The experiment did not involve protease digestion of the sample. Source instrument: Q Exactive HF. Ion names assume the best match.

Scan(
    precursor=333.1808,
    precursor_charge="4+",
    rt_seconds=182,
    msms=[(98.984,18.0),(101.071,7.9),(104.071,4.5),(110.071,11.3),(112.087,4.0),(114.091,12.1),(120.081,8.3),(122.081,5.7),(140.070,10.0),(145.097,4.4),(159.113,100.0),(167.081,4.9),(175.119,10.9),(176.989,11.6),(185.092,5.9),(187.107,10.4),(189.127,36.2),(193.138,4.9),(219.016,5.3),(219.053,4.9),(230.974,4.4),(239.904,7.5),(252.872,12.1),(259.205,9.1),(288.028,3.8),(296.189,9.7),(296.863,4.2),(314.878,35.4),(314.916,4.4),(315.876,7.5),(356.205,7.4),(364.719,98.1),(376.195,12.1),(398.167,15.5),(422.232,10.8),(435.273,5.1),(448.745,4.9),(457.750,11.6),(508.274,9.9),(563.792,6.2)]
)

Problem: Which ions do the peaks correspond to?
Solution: y1 +R = 175.12; y3 +FL = 435.27; y4++ +R = 296.19; y5++ +H = 364.72; y6++ +D = 422.23; y7++ +A = 457.75; y8++ +T = 508.27; b2 +SV = 187.11; y5-NH3++ = 356.21; y7-H2O++ = 448.75; y9-NH3++ = 563.79; a2 = 159.11; immonium Q = 101.07; immonium H = 110.07; immonium R-NH3 = 112.09; immonium F = 120.08

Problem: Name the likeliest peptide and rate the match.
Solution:
* SVQTADHRFLR: secure

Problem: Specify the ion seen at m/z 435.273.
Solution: The ion y3 accounts for m/z 435.273: the last 3 residues (FLR), charge 1+.